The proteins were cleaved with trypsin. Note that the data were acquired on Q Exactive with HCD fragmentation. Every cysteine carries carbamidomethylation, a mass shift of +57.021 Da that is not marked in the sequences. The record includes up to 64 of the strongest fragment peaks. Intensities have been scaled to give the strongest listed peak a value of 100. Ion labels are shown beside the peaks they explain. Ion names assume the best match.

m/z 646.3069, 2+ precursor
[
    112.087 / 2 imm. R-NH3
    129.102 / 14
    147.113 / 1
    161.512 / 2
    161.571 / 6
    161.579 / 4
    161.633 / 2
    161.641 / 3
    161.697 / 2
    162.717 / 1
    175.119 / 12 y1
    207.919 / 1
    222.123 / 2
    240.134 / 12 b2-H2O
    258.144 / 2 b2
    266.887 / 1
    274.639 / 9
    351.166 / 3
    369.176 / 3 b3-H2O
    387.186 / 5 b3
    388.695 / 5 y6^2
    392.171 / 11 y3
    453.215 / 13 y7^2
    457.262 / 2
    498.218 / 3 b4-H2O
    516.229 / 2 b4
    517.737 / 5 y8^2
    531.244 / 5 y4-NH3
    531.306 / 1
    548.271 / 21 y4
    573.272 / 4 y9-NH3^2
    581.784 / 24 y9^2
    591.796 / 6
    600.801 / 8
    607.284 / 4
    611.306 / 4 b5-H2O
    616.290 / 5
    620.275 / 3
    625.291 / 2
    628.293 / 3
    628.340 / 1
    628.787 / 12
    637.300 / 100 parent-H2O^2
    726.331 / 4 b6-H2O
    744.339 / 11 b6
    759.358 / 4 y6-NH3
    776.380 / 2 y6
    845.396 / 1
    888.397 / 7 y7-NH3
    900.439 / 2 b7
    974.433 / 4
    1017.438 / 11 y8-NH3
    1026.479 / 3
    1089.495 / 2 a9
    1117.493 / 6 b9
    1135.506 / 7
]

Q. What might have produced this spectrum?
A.
#1 EKEELDRGCR [near certain]

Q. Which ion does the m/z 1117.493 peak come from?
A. What appears at m/z 1117.493 is b9, namely the first 9 residues (EKEELDRGC), charge 1+.